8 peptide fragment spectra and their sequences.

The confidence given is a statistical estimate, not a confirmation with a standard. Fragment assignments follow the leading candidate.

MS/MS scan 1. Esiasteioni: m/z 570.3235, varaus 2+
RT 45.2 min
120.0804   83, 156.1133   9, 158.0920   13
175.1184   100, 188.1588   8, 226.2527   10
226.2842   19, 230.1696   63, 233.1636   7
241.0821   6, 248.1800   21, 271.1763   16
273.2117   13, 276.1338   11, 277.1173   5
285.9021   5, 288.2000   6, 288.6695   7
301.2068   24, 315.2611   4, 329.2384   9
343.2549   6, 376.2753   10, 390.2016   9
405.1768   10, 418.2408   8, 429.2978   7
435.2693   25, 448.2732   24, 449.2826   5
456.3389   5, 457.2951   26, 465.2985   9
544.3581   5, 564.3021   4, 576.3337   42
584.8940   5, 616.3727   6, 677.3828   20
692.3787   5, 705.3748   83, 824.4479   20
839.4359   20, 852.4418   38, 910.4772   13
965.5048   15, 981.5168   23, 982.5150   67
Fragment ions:
- 175.1184: y1 +R
- 288.2000: y2 +I
- 435.2693: y3 +F
- 692.3787: y5 +QE
- 839.4359: y6 +F
- 301.2068: b1 +(tmt)-A
- 448.2732: b2 +F
- 576.3337: b3 +Q
- 705.3748: b4 +E
- 852.4418: b5 +F
- 158.0920: y1-NH3
- 271.1763: y2-NH3
- 418.2408: y3-NH3
- 273.2117: a1
- 677.3828: a4
- 824.4479: a5
- 276.1338: int. FQ
- 277.1173: int. EF
- 390.2016: int. EFI
- 405.1768: int. FQE
- 120.0804: F immonium
- 230.1696: whole tag
Rank 1: (tmt)-AFQEFIR 0.99
PTMs: a TMT 6/10/11-plex tag on the N-terminus
Molecular formula: C51[13C]4H83N12[15N]O13
Mass error: -1.2 ppm
Bonds covered: 6 of 6
Organism: Homo sapiens

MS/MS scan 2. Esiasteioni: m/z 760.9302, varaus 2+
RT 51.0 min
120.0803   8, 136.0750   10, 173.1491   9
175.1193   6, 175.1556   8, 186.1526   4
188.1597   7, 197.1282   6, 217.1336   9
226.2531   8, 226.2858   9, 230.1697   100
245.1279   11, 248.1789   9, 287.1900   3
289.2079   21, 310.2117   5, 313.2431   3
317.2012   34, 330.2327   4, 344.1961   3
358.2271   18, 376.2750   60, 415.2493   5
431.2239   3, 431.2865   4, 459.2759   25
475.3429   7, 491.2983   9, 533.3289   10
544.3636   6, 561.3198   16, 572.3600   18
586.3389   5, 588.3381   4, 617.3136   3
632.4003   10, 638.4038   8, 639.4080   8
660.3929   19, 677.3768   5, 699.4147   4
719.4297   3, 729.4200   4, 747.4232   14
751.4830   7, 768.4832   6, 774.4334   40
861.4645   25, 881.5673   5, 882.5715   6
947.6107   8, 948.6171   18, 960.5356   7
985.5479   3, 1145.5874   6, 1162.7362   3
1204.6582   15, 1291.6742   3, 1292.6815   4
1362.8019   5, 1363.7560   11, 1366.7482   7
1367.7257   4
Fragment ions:
- 376.2750: y1 +K(tmt)
- 491.2983: y2 +D
- 677.3768: y3 +W
- 774.4334: y4 +P
- 861.4645: y5 +S
- 960.5356: y6 +V
- 1204.6582: y8 +PF
- 317.2012: b1 +(tmt)-S
- 561.3198: b3 +PF
- 660.3929: b4 +V
- 747.4232: b5 +S
- 1145.5874: b8 +PWD
- 729.4200: b5-H2O
- 289.2079: a1
- 533.3289: a3
- 632.4003: a4
- 719.4297: a5
- 217.1336: int. PF-CO
- 245.1279: int. PF
- 344.1961: int. PFV
- 120.0803: F immonium
- 230.1697: whole tag
Rank 1: (tmt)-SPFVSPWDK(tmt) 0.99
PTMs: a TMT 6/10/11-plex tag on the N-terminus and a TMT 6/10/11-plex tag on K9
Molecular formula: C67[13C]8H111N13[15N]2O18
Mass error: +1.2 ppm
Bonds covered: 7 of 8
Organism: Homo sapiens

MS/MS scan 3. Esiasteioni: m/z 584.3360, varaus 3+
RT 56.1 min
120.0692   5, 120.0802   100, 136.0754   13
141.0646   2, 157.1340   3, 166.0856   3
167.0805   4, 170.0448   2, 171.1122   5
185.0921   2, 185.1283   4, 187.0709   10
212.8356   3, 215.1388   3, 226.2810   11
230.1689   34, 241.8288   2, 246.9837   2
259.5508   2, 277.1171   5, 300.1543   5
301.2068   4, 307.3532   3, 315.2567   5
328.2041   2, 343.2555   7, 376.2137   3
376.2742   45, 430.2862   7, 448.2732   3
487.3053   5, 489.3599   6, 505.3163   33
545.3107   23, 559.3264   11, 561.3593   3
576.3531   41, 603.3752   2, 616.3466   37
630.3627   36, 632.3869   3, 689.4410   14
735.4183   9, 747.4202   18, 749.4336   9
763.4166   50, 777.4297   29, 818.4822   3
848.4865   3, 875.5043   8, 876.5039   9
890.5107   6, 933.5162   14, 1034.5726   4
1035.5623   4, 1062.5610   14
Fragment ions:
- 376.2742: y1 +K(tmt)
- 505.3163: y2 +E
- 576.3531: y3 +A
- 689.4410: y4 +L
- 818.4822: y5 +E
- 875.5043: y6 +G
- 343.2555: b1 +(tmt)-L
- 430.2862: b2 +S
- 545.3107: b3 +D
- 616.3466: b4 +A
- 763.4166: b5 +F
- 876.5039: b6 +L
- 933.5162: b7 +G
- 1062.5610: b8 +E
- 487.3053: y2-H2O
- 559.3264: y3-NH3
- 315.2567: a1
- 735.4183: a5
- 1034.5726: a8
- 157.1340: int. LA-CO
- 171.1122: int. LG
- 185.1283: int. LA
- 187.0709: int. DA
- 300.1543: int. LGE
- 120.0802: F immonium
- 230.1689: whole tag
Rank 1: (tmt)-LSDAFLGELAEK(tmt) 0.99
PTMs: a TMT 6/10/11-plex tag on the N-terminus and a TMT 6/10/11-plex tag on K12
Molecular formula: C74[13C]8H133N15[15N]2O24
Mass error: -3.2 ppm
Bonds covered: 11 of 11
Organism: Homo sapiens

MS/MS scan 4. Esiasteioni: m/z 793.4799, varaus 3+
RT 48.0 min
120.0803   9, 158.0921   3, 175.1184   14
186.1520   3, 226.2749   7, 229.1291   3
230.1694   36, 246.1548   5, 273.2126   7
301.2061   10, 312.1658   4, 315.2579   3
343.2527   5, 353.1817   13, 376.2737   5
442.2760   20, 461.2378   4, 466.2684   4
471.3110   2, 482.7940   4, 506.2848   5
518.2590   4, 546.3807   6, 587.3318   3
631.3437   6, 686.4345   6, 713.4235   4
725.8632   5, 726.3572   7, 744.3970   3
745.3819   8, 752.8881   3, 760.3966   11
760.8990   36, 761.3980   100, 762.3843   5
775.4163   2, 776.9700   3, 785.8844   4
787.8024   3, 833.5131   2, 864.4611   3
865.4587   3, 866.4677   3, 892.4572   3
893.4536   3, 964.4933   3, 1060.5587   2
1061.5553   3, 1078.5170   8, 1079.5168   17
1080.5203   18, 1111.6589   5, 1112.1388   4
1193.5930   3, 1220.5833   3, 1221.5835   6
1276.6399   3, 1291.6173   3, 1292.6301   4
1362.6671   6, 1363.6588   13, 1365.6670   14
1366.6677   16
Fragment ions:
- 376.2737: y1 +K(tmt)
- 686.4345: y4 +PNV
- 776.9700: y12++
- 833.5131: y13++ +L
- 343.2527: b1 +(tmt)-L
- 471.3110: b2 +Q
- 315.2579: a1
- 787.8024: p-NH3+++
- 230.1694: whole tag
Rank 1: (tmt)-LQNQLQGAIVIERPNVK(tmt) 0.90
PTMs: a TMT 6/10/11-plex tag on the N-terminus and a TMT 6/10/11-plex tag on K17
Molecular formula: C100[13C]8H186N28[15N]2O29
Mass error: -1.4 ppm
Bonds covered: 6 of 16
Organism: Homo sapiens

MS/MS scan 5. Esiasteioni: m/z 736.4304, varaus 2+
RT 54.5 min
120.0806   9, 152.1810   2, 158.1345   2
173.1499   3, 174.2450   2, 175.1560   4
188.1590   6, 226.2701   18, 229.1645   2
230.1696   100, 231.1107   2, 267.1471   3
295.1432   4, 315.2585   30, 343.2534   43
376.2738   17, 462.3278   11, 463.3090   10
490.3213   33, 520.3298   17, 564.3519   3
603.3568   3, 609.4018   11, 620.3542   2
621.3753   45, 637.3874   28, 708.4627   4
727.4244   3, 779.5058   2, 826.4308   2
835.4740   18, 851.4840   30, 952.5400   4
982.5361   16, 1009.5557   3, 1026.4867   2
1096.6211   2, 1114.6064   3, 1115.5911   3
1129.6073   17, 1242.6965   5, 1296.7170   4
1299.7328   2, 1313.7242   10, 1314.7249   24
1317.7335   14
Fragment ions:
- 376.2738: y1 +K(tmt)
- 463.3090: y2 +S
- 520.3298: y3 +G
- 621.3753: y4 +T
- 835.4740: y6 +VD
- 982.5361: y7 +F
- 1129.6073: y8 +F
- 343.2534: b1 +(tmt)-L
- 490.3213: b2 +F
- 637.3874: b3 +F
- 851.4840: b5 +VD
- 952.5400: b6 +T
- 1009.5557: b7 +G
- 603.3568: y4-H2O
- 315.2585: a1
- 462.3278: a2
- 609.4018: a3
- 727.4244: p-H2O++
- 267.1471: int. FF-CO
- 295.1432: int. FF
- 120.0806: F immonium
- 230.1696: whole tag
Rank 1: (tmt)-LFFVDTGSK(tmt) 0.99
PTMs: a TMT 6/10/11-plex tag on the N-terminus and a TMT 6/10/11-plex tag on K9
Molecular formula: C64[13C]8H112N12[15N]2O18
Mass error: -1.7 ppm
Bonds covered: 7 of 8
Organism: Homo sapiens

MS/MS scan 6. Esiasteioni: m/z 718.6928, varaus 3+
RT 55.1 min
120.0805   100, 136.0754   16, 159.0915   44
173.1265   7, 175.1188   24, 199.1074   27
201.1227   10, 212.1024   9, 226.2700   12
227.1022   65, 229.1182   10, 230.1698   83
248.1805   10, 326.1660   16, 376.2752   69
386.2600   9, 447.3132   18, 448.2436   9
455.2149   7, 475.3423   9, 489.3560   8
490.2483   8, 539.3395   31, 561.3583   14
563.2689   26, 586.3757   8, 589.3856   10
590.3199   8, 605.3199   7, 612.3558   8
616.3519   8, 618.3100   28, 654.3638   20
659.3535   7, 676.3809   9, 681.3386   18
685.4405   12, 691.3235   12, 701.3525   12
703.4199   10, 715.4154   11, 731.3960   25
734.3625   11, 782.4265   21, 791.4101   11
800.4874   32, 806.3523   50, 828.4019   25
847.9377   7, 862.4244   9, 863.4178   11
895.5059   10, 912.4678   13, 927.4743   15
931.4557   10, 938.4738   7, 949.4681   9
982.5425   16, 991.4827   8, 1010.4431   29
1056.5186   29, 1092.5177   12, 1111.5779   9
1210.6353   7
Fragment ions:
- 175.1188: y1 +R
- 605.3199: y5
- 734.3625: y6 +E
- 863.4178: y7 +E
- 991.4827: y8 +Q
- 1092.5177: y9 +T
- 490.2483: b2 +(tmt)-ME
- 618.3100: b3 +Q
- 731.3960: b4 +L
- 862.4244: b5 +M
- 949.4681: b6 +S
- 931.4557: b6-H2O
- 590.3199: a3
- 230.1698: whole tag
Rank 1: (tmt)-MEQLMSITQEETESLR 0.90
PTMs: a TMT 6/10/11-plex tag on the N-terminus
Molecular formula: C86[13C]4H153N22[15N]O33S2
Mass error: +0.9 ppm
Bonds covered: 11 of 15
Organism: Homo sapiens

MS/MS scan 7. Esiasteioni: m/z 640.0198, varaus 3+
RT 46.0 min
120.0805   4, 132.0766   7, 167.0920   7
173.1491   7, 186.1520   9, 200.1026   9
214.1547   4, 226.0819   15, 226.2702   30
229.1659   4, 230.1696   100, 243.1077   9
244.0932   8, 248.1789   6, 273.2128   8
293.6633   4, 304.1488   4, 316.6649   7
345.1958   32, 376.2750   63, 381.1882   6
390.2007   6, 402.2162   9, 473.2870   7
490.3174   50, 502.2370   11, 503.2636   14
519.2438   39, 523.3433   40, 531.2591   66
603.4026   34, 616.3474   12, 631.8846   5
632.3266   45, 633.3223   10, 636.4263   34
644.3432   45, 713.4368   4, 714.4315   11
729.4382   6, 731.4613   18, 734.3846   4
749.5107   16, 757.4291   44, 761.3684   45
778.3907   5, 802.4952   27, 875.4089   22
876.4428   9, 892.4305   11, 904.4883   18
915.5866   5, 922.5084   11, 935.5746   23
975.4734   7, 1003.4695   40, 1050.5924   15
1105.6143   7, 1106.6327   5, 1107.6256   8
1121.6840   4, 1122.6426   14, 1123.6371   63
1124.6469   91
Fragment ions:
- 376.2750: y1 +K(tmt)
- 490.3174: y2 +N
- 603.4026: y3 +L
- 731.4613: y4 +Q
- 802.4952: y5 +A
- 915.5866: y6 +I
- 390.2007: b1 +(tmt)-C(cam)
- 519.2438: b2 +E
- 632.3266: b3 +L
- 761.3684: b4 +E
- 875.4089: b5 +N
- 1003.4695: b6 +Q
- 473.2870: y2-NH3
- 714.4315: y4-NH3
- 975.4734: a6
- 230.1696: whole tag
Rank 1: (tmt)-C(cam)ELENQIAQLNK(tmt) 0.99
PTMs: a TMT 6/10/11-plex tag on the N-terminus, carbamidomethylation on C1 and a TMT 6/10/11-plex tag on K12
Molecular formula: C76[13C]8H142N20[15N]2O26S
Mass error: -1.0 ppm
Bonds covered: 11 of 11
Organism: Homo sapiens

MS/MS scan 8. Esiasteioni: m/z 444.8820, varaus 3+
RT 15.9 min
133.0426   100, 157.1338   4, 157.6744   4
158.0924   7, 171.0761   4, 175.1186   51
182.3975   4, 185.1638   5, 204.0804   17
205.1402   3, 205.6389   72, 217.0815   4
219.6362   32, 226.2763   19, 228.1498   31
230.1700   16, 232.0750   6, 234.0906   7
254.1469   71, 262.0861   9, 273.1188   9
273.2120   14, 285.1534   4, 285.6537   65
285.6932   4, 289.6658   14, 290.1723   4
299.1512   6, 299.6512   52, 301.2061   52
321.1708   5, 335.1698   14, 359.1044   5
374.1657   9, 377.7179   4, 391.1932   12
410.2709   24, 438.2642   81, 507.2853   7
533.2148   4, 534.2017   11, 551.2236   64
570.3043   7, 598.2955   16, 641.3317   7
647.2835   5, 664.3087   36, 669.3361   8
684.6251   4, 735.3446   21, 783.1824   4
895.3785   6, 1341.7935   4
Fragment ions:
- 175.1186: y1 +R
- 391.1932: y3 +TD
- 551.2236: y4 +C(cam)
- 664.3087: y5 +I
- 735.3446: y6 +A
- 895.3785: y7 +C(cam)
- 301.2061: b1 +(tmt)-A
- 438.2642: b2 +H
- 219.6362: b2++
- 598.2955: b3 +C(cam)
- 299.6512: b3++
- 669.3361: b4 +A
- 335.1698: b4++
- 158.0924: y1-NH3
- 273.1188: y2-NH3
- 374.1657: y3-NH3
- 533.2148: y4-H2O
- 534.2017: y4-NH3
- 647.2835: y5-NH3
- 273.2120: a1
- 410.2709: a2
- 570.3043: a3
- 204.0804: int. C(cam)A-CO
- 217.0815: int. TD
- 232.0750: int. C(cam)A
- 234.0906: int. C(cam)T-CO
- 262.0861: int. C(cam)T
- 133.0426: C(cam) immonium
- 230.1700: whole tag
Rank 1: (tmt)-AHC(cam)AIC(cam)TDR 0.99
PTMs: a TMT 6/10/11-plex tag on the N-terminus, carbamidomethylation on C3 and carbamidomethylation on C6
Molecular formula: C50[13C]4H90N17[15N]O17S2
Mass error: -2.7 ppm
Bonds covered: 7 of 8
Organism: Homo sapiens

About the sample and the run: The sample analysed here came from Homo sapiens. Sample conditions: strain: SaOS-2; material: osteosarcoma cells; tmt mix: MST4 overexpression and empty vector control, three replicates each. The digestion used trypsin. Mass spectrometer Orbitrap Fusion, fragmentation HCD.